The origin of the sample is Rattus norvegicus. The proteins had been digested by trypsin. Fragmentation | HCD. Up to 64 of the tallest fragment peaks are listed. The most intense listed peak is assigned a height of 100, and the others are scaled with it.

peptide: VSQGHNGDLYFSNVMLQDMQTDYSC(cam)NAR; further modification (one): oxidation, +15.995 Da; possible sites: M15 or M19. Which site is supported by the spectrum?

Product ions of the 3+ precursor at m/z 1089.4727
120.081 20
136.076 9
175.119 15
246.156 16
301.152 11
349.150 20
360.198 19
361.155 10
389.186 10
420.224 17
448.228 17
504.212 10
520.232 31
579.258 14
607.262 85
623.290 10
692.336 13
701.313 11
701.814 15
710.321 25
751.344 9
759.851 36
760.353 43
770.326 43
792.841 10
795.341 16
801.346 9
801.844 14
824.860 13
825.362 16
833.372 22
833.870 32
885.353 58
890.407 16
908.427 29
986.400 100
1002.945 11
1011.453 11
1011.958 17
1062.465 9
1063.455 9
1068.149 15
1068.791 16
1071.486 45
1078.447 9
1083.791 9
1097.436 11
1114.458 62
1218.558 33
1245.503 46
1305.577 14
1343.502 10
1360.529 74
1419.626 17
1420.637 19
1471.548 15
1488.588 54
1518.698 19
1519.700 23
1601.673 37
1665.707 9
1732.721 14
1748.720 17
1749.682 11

Localization to M15 is in line with y10 at 1245.503, y11 at 1360.529 and y12 at 1488.588; localization to M19 is not. site: M15 | peptide: VSQGHNGDLYFSNVM(ox)LQDMQTDYSC(cam)NAR.

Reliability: 0.99
Marked peaks:
120.081: immonium F
136.076: immonium Y
175.119: y1
246.156: y2
301.152: internal-SNV
349.150: internal-FSN
360.198: y3
361.155: internal-NVM(ox)
389.186: internal-M(ox)LQ
504.212: internal-M(ox)LQD
520.232: y4
607.262: y5
623.290: b6
701.313: b13-H2O++
701.814: b13-NH3++
710.321: b13++
751.344: b14-NH3++
759.851: b14++
760.353: b14++ M+1
770.326: y6
795.341: b8
801.346: y13++
801.844: y13++ M+1
824.860: b15-NH3++
825.362: b15-NH3++ M+1
833.372: b15++
833.870: b15++ M+1
885.353: y7
890.407: b9-H2O
908.427: b9
986.400: y8
1002.945: b18-NH3++
1011.453: b18++
1011.958: b18++ M+1
1071.486: b10
1083.791: p-NH3+++
1097.436: y9-NH3
1114.458: y9
1218.558: b11
1245.503: y10
1305.577: b12
1343.502: y11-NH3
1360.529: y11
1419.626: b13
1420.637: b13 M+1
1471.548: y12-NH3
1488.588: y12
1518.698: b14
1519.700: b14 M+1
1601.673: y13
1748.720: y14